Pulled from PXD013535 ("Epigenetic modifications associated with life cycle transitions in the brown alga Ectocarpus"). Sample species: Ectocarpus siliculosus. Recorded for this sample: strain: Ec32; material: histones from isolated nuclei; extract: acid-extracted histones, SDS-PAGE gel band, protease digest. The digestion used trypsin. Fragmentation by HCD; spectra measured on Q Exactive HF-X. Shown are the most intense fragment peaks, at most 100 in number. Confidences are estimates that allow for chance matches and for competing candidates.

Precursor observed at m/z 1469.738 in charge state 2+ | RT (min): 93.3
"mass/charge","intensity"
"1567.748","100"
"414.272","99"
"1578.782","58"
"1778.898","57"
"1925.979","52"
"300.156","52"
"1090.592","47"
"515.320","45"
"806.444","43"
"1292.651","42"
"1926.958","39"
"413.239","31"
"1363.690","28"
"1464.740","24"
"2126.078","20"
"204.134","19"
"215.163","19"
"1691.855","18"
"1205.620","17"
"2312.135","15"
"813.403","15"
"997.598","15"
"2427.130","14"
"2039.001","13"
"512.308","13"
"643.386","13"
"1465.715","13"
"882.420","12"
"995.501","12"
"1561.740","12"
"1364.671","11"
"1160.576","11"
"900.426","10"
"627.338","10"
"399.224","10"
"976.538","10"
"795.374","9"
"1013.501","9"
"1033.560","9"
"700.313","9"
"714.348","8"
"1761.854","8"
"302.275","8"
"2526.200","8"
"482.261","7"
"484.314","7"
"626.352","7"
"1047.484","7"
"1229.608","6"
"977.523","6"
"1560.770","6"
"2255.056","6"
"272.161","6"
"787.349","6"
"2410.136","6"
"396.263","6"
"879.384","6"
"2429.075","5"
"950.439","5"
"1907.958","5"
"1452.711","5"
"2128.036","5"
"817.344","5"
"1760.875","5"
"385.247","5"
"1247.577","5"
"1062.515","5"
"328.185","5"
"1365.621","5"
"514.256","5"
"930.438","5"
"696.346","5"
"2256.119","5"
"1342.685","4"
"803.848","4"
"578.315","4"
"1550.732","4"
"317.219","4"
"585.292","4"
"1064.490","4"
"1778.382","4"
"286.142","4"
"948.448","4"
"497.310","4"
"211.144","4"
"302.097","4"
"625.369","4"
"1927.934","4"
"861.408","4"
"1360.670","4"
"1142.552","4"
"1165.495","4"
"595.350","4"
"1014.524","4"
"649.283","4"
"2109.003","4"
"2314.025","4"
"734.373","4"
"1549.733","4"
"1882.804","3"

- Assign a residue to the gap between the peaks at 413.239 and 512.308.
  Observed 99.069, residue mass 99.068, matched to valine (V).

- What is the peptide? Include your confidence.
  1) GEIIVDGESLFSLNTASDGGGIYQTPIGK (prob. 0.99)

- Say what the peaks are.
  204.134 y(2) | 317.219 y(3) | 414.272 y(4) | 515.320 y(5) | 643.386 y(6) | 806.444 y(7) | 976.538 y(9) | 1033.560 y(10) | 1090.592 y(11) | 1205.620 y(12) | 1292.651 y(13) | 1363.690 y(14) | 1464.740 y(15) | 1578.782 y(16) | 1691.855 y(17) | 1778.898 y(18) | 1925.979 y(19) | 2126.078 y(21) | 2312.135 y(23) | 2427.130 y(24) | 2526.200 y(25) | 300.156 b(3) | 413.239 b(4) | 512.308 b(5) | 627.338 b(6) | 813.403 b(8) | 900.426 b(9) | 1013.501 b(10) | 1160.576 b(11) | 396.263 y(4)-H2O | 497.310 y(5)-H2O | 625.369 y(6)-H2O | 626.352 y(6)-NH3 | 1560.770 y(16)-H2O | 1561.740 y(16)-NH3 | 1760.875 y(18)-H2O | 1761.854 y(18)-NH3 | 1907.958 y(19)-H2O | 2410.136 y(24)-NH3 | 882.420 b(9)-H2O | 995.501 b(10)-H2O | 1229.608 b(12)-H2O | 1342.685 b(13)-H2O | 272.161 a(3) | 385.247 a(4) | 484.314 a(5) | 211.144 int PI | 302.097 int DGE | 328.185 int IVD

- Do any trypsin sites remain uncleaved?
  None.

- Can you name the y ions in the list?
  y2, y3, y4, y5, y6, y7, y9, y10, y11, y12, y13, y14, y15, y16, y17, y18, y19, y21, y23, y24 and y25.

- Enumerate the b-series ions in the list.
  b3, b4, b5, b6, b8, b9, b10 and b11.